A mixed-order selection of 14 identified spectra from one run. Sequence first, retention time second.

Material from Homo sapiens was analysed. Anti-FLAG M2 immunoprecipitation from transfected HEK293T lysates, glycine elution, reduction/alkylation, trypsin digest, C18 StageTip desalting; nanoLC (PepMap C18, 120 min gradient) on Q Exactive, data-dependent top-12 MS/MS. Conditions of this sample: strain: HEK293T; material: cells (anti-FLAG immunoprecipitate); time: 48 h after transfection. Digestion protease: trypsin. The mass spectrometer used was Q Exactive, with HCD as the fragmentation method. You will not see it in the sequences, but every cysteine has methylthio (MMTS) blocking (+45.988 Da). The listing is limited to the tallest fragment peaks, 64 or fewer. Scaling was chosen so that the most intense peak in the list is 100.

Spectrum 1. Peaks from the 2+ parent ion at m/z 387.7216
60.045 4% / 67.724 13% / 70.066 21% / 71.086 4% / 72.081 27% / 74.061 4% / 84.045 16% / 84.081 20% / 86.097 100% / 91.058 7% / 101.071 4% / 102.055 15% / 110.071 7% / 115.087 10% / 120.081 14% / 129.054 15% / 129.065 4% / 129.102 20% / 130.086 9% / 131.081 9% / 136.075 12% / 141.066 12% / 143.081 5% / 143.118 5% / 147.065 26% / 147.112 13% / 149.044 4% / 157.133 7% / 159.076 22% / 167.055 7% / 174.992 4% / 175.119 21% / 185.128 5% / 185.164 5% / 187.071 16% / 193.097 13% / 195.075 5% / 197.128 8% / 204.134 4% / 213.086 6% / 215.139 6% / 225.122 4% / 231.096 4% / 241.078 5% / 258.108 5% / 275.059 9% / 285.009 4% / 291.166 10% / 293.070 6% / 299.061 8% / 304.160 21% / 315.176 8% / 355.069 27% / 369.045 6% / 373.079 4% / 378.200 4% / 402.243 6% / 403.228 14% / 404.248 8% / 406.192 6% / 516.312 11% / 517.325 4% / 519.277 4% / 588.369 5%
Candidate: GEAIISGK
How sure: firm
Also possible: none close
Fragment matches: 60.045 -> immonium S, 84.045 -> immonium E-H2O, 84.081 -> immonium K-NH3, 86.097 -> immonium L/I, 102.055 -> immonium E, 129.102 -> y1-H2O, 130.086 -> y1-NH3, 147.112 -> y1, 159.076 -> a2, 187.071 -> b2, 204.134 -> y2, 258.108 -> b3, 291.166 -> y3, 404.248 -> y4, 588.369 -> y6
RT: 26.1 min

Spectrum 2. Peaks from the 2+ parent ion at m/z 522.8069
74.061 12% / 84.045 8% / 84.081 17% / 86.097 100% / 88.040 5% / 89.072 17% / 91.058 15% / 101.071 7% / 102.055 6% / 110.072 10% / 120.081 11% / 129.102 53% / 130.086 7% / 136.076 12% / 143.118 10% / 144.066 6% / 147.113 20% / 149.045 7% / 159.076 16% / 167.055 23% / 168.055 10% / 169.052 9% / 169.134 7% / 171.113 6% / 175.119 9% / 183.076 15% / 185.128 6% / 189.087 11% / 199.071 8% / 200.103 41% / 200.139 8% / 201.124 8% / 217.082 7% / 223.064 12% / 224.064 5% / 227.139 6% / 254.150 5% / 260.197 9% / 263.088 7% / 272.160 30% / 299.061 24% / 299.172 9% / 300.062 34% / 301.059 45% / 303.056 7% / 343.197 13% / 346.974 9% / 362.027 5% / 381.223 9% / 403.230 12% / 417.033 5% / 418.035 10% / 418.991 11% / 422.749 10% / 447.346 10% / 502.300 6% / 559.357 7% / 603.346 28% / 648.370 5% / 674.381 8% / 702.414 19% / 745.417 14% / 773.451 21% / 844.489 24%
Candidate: TGLAVTVGQAK
How sure: firm
Also possible: none close
Fragment matches: 74.061 -> a1, 84.045 -> immonium Q-NH3, 84.081 -> immonium K-NH3, 86.097 -> immonium L/I, 101.071 -> immonium Q, 129.102 -> y1-H2O, 130.086 -> y1-NH3, 147.113 -> y1, 159.076 -> b2, 200.139 -> y2-H2O, 201.124 -> y2-NH3, 254.150 -> b3-H2O, 272.160 -> b3, 343.197 -> b4, 403.230 -> y4, 502.300 -> y5, 603.346 -> y6, 702.414 -> y7, 773.451 -> y8
RT: 52.8 min

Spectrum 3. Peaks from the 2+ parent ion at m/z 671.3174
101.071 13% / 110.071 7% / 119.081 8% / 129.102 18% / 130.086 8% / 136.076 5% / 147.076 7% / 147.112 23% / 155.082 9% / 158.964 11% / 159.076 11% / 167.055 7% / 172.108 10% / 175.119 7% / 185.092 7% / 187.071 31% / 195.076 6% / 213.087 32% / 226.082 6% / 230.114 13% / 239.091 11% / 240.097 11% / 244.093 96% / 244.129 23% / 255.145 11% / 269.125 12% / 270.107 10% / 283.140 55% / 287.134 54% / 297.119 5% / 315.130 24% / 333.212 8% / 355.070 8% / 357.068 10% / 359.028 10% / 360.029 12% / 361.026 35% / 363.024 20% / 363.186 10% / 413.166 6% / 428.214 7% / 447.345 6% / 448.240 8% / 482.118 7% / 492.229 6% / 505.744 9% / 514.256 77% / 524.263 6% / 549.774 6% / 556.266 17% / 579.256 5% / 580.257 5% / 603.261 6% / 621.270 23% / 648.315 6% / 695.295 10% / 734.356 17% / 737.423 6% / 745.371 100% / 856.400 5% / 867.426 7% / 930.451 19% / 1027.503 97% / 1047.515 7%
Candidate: GEGAPGQPAEDSVK
How sure: firm
Also possible: none close
Fragment matches: 101.071 -> immonium Q, 129.102 -> y1-H2O, 130.086 -> y1-NH3, 147.112 -> y1, 155.082 -> internal-PG, 159.076 -> a2, 187.071 -> b2, 226.082 -> b3-H2O, 244.093 -> b3, 283.140 -> internal-PGQ, 287.134 -> a4, 297.119 -> b4-H2O, 315.130 -> b4, 333.212 -> y3, 413.166 -> internal-PAED, 428.214 -> y8-H2O^2+, 448.240 -> y4, 505.744 -> y10-NH3^2+, 514.256 -> y10^2+, 549.774 -> y11^2+, 579.256 -> b7-H2O, 648.315 -> y6, 745.371 -> y7, 856.400 -> y8-NH3, 930.451 -> y9, 1027.503 -> y10
RT: 32.8 min

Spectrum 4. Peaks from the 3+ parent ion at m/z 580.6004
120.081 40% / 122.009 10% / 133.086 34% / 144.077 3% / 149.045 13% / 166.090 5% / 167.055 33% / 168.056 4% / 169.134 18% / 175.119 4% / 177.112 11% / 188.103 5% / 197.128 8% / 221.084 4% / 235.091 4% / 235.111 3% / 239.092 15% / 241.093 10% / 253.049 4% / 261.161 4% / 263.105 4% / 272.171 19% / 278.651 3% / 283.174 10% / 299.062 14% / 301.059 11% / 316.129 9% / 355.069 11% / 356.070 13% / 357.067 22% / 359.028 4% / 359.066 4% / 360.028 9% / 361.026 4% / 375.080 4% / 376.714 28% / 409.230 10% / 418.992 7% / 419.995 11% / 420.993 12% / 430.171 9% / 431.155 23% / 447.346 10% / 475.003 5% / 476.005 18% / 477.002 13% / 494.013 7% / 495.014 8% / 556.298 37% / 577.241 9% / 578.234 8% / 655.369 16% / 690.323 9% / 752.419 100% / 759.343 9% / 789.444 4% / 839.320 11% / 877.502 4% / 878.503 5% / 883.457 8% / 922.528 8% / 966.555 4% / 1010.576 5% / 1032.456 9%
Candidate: QGFDFLCMPVFHPR
How sure: firm
Also possible: none close
Fragment matches: 120.081 -> immonium F, 169.134 -> internal-PV-CO, 175.119 -> y1, 197.128 -> internal-PV, 261.161 -> internal-FL, 272.171 -> y2, 278.651 -> y4^2+, 316.129 -> b3-NH3, 376.714 -> y6^2+, 409.230 -> y3, 430.171 -> b4-H2O, 431.155 -> b4-NH3, 556.298 -> y4, 577.241 -> b5-H2O, 655.369 -> y5, 690.323 -> b6-H2O, 752.419 -> y6, 839.320 -> b7-H2O, 883.457 -> y7, 1032.456 -> y8
RT: 159.9 min

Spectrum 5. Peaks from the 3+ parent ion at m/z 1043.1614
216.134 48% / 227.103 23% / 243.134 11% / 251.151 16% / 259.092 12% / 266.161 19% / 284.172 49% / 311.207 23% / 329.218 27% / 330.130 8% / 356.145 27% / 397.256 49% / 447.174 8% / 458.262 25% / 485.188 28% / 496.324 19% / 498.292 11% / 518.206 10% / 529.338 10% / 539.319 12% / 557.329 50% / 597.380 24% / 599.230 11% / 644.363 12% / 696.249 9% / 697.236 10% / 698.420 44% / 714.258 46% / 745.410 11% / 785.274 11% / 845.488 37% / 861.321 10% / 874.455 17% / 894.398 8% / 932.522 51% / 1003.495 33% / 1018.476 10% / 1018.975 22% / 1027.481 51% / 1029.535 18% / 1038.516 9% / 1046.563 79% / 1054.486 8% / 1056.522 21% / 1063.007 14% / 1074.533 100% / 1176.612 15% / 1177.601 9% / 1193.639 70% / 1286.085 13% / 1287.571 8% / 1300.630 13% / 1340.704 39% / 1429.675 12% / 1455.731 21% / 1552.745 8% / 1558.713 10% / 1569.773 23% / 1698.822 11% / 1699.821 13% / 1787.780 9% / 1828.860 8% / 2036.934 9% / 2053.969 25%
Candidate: SKIEVSTEEAPEEENDFFNSFTTVLHK
How sure: firm
Also possible: none close
Fragment matches: 216.134 -> b2, 227.103 -> internal-PE, 243.134 -> internal-IE, 251.151 -> internal-LH, 259.092 -> internal-EE, 266.161 -> y2-H2O, 284.172 -> y2, 311.207 -> b3-H2O, 329.218 -> b3, 330.130 -> internal-EEA, 356.145 -> internal-PEE, 397.256 -> y3, 447.174 -> internal-STEE, 458.262 -> b4, 485.188 -> internal-PEEE, 496.324 -> y4, 529.338 -> a5, 539.319 -> b5-H2O, 557.329 -> b5, 597.380 -> y5, 599.230 -> internal-PEEEN, 644.363 -> b6, 698.420 -> y6, 714.258 -> internal-PEEEND, 745.410 -> b7, 845.488 -> y7, 874.455 -> b8, 894.398 -> b16^2+, 932.522 -> y8, 1003.495 -> b9, 1018.476 -> y17-H2O^2+, 1018.975 -> y17-NH3^2+, 1027.481 -> y17^2+, 1029.535 -> y9-NH3, 1046.563 -> y9, 1054.486 -> y18-NH3^2+, 1056.522 -> b10-H2O, 1063.007 -> y18^2+, 1074.533 -> b10, 1176.612 -> y10-NH3, 1193.639 -> y10, 1286.085 -> y22^2+, 1300.630 -> b12, 1340.704 -> y11, 1429.675 -> b13, 1455.731 -> y12, 1552.745 -> y13-NH3, 1558.713 -> b14, 1569.773 -> y13, 1698.822 -> y14, 1699.821 -> y14 iso1, 1787.780 -> b16, 2036.934 -> y17-NH3, 2053.969 -> y17
RT: 138.3 min

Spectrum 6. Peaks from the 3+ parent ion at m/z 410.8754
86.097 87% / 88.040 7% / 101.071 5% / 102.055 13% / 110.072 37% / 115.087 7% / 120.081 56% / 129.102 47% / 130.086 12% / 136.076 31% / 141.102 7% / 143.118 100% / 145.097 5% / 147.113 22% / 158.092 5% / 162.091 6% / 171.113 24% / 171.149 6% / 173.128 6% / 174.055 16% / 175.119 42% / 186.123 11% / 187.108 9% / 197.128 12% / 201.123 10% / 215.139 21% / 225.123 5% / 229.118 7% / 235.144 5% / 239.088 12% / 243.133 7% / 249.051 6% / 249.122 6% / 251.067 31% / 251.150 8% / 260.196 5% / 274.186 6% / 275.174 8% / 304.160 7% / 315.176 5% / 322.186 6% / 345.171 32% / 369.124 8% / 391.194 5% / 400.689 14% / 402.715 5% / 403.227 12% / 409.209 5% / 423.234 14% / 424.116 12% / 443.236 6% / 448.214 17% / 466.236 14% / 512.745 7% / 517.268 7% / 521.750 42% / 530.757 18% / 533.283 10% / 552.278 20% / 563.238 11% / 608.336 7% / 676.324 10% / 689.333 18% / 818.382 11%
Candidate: AVELEHETFR
How sure: firm
Also possible: none close
Fragment matches: 86.097 -> immonium L/I, 102.055 -> immonium E, 110.072 -> immonium H, 120.081 -> immonium F, 143.118 -> a2, 158.092 -> y1-NH3, 171.113 -> b2, 175.119 -> y1, 201.123 -> internal-VE-CO, 215.139 -> internal-EL-CO, 225.123 -> internal-EL-H2O, 229.118 -> internal-VE, 243.133 -> internal-EL, 249.122 -> internal-TF, 322.186 -> y2, 345.171 -> y5^2+, 400.689 -> y6-H2O^2+, 423.234 -> y3, 466.236 -> y7^2+, 521.750 -> y8-H2O^2+, 530.757 -> y8^2+, 552.278 -> y4, 689.333 -> y5, 818.382 -> y6
RT: 54.3 min

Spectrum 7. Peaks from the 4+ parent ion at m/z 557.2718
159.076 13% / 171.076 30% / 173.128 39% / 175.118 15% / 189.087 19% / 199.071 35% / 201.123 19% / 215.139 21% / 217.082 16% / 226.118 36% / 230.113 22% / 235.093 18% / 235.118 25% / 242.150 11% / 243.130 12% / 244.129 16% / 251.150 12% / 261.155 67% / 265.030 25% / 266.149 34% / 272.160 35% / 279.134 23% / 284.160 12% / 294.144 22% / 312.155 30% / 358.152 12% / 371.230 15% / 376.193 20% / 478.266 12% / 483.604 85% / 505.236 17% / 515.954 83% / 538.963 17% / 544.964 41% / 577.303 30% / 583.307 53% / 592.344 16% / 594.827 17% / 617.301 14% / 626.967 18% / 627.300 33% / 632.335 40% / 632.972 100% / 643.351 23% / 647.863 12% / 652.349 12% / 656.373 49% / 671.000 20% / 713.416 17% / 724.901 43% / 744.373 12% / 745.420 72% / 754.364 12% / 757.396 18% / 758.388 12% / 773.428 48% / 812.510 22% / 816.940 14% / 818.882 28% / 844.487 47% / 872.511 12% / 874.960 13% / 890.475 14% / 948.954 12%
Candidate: ESLCDSPHQNLSRPLLENK
How sure: firm
Also possible: none close
Fragment matches: 173.128 -> internal-SL-CO, 189.087 -> a2, 199.071 -> b2-H2O, 201.123 -> internal-SL, 217.082 -> b2, 235.118 -> internal-PH, 244.129 -> y2-NH3, 261.155 -> y2, 265.030 -> internal-CD, 312.155 -> b3-H2O, 483.604 -> y12^3+, 515.954 -> y13^3+, 544.964 -> y14^3+, 583.307 -> y15^3+, 592.344 -> y10^2+, 632.972 -> y16^3+, 647.863 -> y11-NH3^2+, 656.373 -> y11^2+, 713.416 -> y6, 724.901 -> y12^2+, 773.428 -> y13^2+, 816.940 -> y14^2+, 948.954 -> y16^2+
RT: 86.1 min

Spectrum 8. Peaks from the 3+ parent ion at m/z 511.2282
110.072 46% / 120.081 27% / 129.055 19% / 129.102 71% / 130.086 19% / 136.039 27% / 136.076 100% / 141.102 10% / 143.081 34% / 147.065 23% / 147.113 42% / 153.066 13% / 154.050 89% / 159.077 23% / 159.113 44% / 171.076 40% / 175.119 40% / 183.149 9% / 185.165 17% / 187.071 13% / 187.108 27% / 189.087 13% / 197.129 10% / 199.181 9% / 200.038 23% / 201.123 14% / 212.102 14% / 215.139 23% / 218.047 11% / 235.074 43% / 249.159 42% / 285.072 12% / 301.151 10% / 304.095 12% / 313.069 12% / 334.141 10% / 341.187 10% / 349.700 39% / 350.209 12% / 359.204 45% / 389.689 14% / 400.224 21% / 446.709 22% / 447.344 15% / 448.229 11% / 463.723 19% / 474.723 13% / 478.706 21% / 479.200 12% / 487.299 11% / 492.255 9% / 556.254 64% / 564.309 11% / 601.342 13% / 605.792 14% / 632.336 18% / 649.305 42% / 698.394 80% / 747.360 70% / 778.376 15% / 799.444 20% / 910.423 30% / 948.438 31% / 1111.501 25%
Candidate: SM[Oxidation]SVYCTPNKPSR
How sure: firm
Also possible: none close
Fragment matches: 136.076 -> immonium Y, 171.076 -> b2-CH4SO, 175.119 -> y1, 235.074 -> b2, 304.095 -> b3-H2O, 334.141 -> internal-M[Oxidation]SV, 349.700 -> y6^2+, 359.204 -> y3, 400.224 -> y7^2+, 474.723 -> y8^2+, 487.299 -> y4, 556.254 -> y9^2+, 601.342 -> y5, 605.792 -> y10^2+, 649.305 -> y11^2+, 698.394 -> y6, 799.444 -> y7, 948.438 -> y8, 1111.501 -> y9
RT: 44.3 min

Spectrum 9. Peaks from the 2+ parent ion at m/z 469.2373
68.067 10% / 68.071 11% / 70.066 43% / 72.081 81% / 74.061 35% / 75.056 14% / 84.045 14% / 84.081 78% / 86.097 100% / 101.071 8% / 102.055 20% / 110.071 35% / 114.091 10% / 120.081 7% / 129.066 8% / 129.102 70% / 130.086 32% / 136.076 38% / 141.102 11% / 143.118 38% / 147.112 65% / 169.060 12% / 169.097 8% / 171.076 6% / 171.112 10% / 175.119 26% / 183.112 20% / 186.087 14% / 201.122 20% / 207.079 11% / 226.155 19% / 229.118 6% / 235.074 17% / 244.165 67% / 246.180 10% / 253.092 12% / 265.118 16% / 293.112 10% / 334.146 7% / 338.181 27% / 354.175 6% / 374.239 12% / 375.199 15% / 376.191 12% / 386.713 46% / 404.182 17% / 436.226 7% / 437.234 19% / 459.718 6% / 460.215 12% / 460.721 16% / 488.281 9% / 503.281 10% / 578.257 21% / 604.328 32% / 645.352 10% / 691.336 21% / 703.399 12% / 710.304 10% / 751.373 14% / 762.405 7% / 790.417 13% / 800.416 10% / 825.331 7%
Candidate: M[Oxidation]SVTEGGIK
How sure: firm
Also possible: none close
Fragment matches: 72.081 -> immonium V, 74.061 -> immonium T, 84.045 -> immonium E-H2O, 84.081 -> immonium K-NH3, 86.097 -> immonium L/I, 102.055 -> immonium E, 129.102 -> y1-H2O, 130.086 -> y1-NH3, 147.112 -> y1, 171.076 -> b2-CH4SO, 207.079 -> a2, 235.074 -> b2, 334.146 -> b3, 374.239 -> y4, 386.713 -> y8-H2O^2+, 437.234 -> precursor-CH4SO^2+, 460.721 -> precursor-NH3^2+, 503.281 -> y5, 604.328 -> y6, 703.399 -> y7
RT: 26.5 min

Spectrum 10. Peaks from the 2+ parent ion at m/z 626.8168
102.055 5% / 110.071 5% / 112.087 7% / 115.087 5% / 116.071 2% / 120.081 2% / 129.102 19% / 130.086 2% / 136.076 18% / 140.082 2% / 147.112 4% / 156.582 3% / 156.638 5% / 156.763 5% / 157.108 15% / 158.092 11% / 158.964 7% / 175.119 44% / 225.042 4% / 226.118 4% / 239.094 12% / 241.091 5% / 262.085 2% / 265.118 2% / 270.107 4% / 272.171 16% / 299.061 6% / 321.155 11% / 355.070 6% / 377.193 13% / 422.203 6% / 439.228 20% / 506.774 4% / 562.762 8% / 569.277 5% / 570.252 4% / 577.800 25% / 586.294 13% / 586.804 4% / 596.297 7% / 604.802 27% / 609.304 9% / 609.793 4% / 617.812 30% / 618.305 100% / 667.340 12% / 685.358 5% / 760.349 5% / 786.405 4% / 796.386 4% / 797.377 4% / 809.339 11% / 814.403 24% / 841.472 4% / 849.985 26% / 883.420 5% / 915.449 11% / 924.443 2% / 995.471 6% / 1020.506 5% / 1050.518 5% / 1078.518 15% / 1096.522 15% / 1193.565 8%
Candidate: RTAQEVETYR
How sure: firm
Also possible: none close
Fragment matches: 102.055 -> immonium E, 112.087 -> immonium R-NH3, 136.076 -> immonium Y, 157.108 -> y1-H2O, 158.092 -> y1-NH3, 175.119 -> y1, 265.118 -> internal-TY, 321.155 -> y2-NH3, 422.203 -> y3-NH3, 439.228 -> y3, 586.294 -> b5, 617.812 -> precursor-H2O^2+, 618.305 -> precursor-NH3^2+, 667.340 -> y5, 685.358 -> b6, 786.405 -> a7, 796.386 -> y6, 797.377 -> b7-NH3, 814.403 -> b7, 915.449 -> b8, 924.443 -> y7, 995.471 -> y8, 1050.518 -> a9, 1078.518 -> b9, 1096.522 -> y9
RT: 26.3 min

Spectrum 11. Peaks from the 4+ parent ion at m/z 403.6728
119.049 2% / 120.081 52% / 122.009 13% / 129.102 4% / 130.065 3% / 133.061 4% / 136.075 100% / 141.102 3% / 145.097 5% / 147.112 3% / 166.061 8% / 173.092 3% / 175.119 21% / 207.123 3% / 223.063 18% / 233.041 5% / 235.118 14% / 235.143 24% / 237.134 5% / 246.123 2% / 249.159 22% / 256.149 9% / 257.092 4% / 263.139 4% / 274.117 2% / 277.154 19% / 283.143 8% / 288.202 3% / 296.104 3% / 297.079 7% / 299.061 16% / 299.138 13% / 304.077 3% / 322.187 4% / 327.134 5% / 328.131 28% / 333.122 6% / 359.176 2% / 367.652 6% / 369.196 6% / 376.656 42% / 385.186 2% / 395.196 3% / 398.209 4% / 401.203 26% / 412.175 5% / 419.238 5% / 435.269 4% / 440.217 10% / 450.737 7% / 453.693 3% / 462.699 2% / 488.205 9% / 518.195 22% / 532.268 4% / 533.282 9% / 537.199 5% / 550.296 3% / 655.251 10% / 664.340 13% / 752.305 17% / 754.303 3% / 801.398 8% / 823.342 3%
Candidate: LYYVCTAPHCGHR
How sure: firm
Also possible: none close
Fragment matches: 136.075 -> immonium Y, 145.097 -> internal-TA-CO, 173.092 -> internal-TA, 175.119 -> y1, 207.123 -> internal-PH-CO, 235.118 -> internal-PH, 235.143 -> internal-YV-CO, 249.159 -> a2, 263.139 -> internal-YV, 277.154 -> b2, 299.138 -> internal-YY-CO, 327.134 -> internal-YY, 328.131 -> y5^2+, 369.196 -> y3, 376.656 -> y6^2+, 412.175 -> y7^2+, 440.217 -> b3, 453.693 -> y8-H2O^2+, 462.699 -> y8^2+, 518.195 -> y4, 537.199 -> y9^2+, 655.251 -> y5, 752.305 -> y6, 823.342 -> y7
Probable second peptide in the scan: FYVHNDIFR (3+), giving 322.187 -> y2, 435.269 -> y3, 550.296 -> y4, 664.340 -> y5, 801.398 -> y6
RT: 83.5 min

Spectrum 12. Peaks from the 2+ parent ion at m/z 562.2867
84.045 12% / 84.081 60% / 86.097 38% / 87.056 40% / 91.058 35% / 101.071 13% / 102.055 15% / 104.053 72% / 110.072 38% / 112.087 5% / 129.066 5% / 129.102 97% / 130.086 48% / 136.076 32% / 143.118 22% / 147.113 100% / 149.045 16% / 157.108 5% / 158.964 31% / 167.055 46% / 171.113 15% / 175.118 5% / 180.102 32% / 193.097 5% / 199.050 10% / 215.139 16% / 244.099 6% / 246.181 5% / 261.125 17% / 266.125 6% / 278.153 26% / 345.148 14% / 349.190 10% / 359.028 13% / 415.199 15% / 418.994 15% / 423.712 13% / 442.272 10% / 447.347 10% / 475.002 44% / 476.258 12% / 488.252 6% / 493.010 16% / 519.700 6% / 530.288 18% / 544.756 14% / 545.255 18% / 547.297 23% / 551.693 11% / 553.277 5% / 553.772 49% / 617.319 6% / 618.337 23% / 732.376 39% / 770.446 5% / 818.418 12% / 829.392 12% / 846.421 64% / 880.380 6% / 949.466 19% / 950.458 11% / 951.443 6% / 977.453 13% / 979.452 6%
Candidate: RYGVAANNMK
How sure: firm
Also possible: none close
Fragment matches: 84.081 -> immonium K-NH3, 87.056 -> immonium N, 104.053 -> immonium M, 112.087 -> immonium R-NH3, 129.102 -> y1-H2O, 130.086 -> y1-NH3, 136.076 -> immonium Y, 143.118 -> internal-VA-CO, 147.113 -> y1, 171.113 -> internal-VA, 261.125 -> y2-NH3, 278.153 -> y2, 415.199 -> b8-NH3^2+, 423.712 -> b8^2+, 476.258 -> b4, 547.297 -> b5, 553.277 -> precursor-H2O^2+, 553.772 -> precursor-NH3^2+, 618.337 -> b6, 732.376 -> b7, 829.392 -> b8-NH3, 846.421 -> b8, 949.466 -> a9, 977.453 -> b9
RT: 23.5 min

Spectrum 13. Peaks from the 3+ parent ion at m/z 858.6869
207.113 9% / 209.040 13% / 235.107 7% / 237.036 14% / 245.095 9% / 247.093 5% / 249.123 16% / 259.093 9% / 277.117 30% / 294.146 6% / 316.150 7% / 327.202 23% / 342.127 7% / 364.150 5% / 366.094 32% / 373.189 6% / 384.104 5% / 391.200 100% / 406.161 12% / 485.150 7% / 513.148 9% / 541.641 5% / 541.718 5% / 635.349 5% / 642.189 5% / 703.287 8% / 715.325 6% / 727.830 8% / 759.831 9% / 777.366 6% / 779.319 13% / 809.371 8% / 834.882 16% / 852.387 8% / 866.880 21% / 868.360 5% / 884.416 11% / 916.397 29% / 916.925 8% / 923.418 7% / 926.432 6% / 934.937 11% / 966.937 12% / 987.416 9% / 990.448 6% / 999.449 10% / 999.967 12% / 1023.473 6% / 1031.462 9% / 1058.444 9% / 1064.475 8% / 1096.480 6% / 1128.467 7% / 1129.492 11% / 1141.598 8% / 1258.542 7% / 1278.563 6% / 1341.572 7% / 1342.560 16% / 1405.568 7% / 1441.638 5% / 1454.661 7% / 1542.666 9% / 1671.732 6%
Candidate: CSFEETVDVLM[Oxidation]EAAAHGESDPM[Oxidation]K
How sure: firm
Also possible: none close
Fragment matches: 207.113 -> internal-SF-CO, 209.040 -> a2, 235.107 -> internal-SF, 237.036 -> b2, 245.095 -> internal-PM[Oxidation], 259.093 -> internal-EE, 277.117 -> y2-NH3, 294.146 -> y2, 316.150 -> internal-TVD, 327.202 -> y3-CH4SO, 364.150 -> internal-SFE, 366.094 -> b3-H2O, 373.189 -> y3-H2O, 384.104 -> b3, 391.200 -> y3, 406.161 -> internal-FEE, 485.150 -> a4, 513.148 -> b4, 642.189 -> b5, 703.287 -> y13^2+, 715.325 -> y7-CH4SO, 727.830 -> y14-CH4SO^2+, 759.831 -> y14^2+, 777.366 -> y15-CH4SO^2+, 779.319 -> y7, 809.371 -> y15^2+, 834.882 -> y16-CH4SO^2+, 852.387 -> y8-CH4SO, 866.880 -> y16^2+, 923.418 -> y9-CH4SO, 934.937 -> y18-CH4SO^2+, 966.937 -> y18^2+, 987.416 -> y9, 1031.462 -> y19^2+, 1058.444 -> y10, 1129.492 -> y11, 1258.542 -> y12, 1341.572 -> y13-CH4SO, 1405.568 -> y13, 1454.661 -> y14-CH4SO
RT: 149.9 min

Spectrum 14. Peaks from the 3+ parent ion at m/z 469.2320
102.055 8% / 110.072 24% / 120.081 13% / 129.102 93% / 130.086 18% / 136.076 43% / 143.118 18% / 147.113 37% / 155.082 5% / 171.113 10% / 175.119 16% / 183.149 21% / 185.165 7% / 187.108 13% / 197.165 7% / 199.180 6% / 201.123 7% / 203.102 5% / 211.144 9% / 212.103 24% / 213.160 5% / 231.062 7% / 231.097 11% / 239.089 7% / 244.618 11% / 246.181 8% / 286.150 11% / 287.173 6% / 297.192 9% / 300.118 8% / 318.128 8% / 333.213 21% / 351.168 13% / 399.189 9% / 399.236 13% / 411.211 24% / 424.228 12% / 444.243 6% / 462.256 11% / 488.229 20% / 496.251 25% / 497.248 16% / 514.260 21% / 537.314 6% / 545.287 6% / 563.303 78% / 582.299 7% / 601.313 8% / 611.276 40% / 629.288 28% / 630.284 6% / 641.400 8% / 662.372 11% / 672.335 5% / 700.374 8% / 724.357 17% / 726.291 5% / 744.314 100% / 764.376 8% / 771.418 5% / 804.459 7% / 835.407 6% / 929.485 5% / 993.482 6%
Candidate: RELDDDVTESVK
How sure: firm
Also possible: none close
Fragment matches: 102.055 -> immonium E, 129.102 -> y1-H2O, 130.086 -> y1-NH3, 147.113 -> y1, 187.108 -> internal-SV, 201.123 -> internal-VT, 203.102 -> internal-TE-CO, 231.062 -> internal-DD, 231.097 -> internal-TE, 246.181 -> y2, 286.150 -> b2, 300.118 -> internal-TES-H2O, 318.128 -> internal-TES, 333.213 -> y3, 399.236 -> b3, 444.243 -> y4-H2O, 462.256 -> y4, 496.251 -> b4-H2O, 514.260 -> b4, 545.287 -> y5-H2O, 563.303 -> y5, 611.276 -> b5-H2O, 629.288 -> b5, 630.284 -> b11^2+, 662.372 -> y6, 744.314 -> b6
RT: 50.1 min